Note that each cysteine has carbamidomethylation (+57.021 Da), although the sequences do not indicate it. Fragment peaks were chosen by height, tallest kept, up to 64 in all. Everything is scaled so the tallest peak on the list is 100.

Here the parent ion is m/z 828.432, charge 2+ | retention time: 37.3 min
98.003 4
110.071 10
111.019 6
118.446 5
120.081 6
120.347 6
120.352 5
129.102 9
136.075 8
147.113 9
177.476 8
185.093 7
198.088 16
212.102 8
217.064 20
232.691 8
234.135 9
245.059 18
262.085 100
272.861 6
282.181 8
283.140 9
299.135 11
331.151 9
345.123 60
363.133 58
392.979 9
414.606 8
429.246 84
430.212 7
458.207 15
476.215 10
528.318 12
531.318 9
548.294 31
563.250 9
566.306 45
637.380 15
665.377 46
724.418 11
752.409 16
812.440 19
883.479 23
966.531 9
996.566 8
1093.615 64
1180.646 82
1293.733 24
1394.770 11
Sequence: M(ox)NTISPLAFVHPNAK, probability 99%
Modified residues: oxidation on M1
Elemental formula: C74H118N20O21S
Calculated monoisotopic mass: 1654.8501 Da
Explained intensity: 79%
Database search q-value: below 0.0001
Peak annotations: 110.071 imm H, 120.081 imm F, 129.102 y1-H2O, 147.113 y1, 185.093 internal SP, 198.088 b2-CH4SO, 212.102 internal PN, 245.059 b2-NH3, 262.085 b2, 282.181 internal PLA, 283.140 internal PNA, 299.135 b3-CH4SO, 345.123 b3-H2O, 363.133 b3, 429.246 y4, 458.207 b4-H2O, 476.215 b4, 528.318 internal PLAFV, 563.250 b5, 566.306 y5, 665.377 y6, 812.440 y7, 883.479 y8, 996.566 y9, 1093.615 y10, 1180.646 y11, 1293.733 y12, 1394.770 y13

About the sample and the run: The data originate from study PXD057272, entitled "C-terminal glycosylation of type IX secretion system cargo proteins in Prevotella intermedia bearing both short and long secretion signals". The analysed material came from Prevotella intermedia ATCC 25611 = DSM 20706. Experimental condition: strain: ATCC 25611; medium: brain-heart infusion and tryptic soy broth with hemin, vitamin K and cysteine; time: 24 h growth. Protease: trypsin. The mass spectrometer used for acquisition was Orbitrap Fusion Lumos.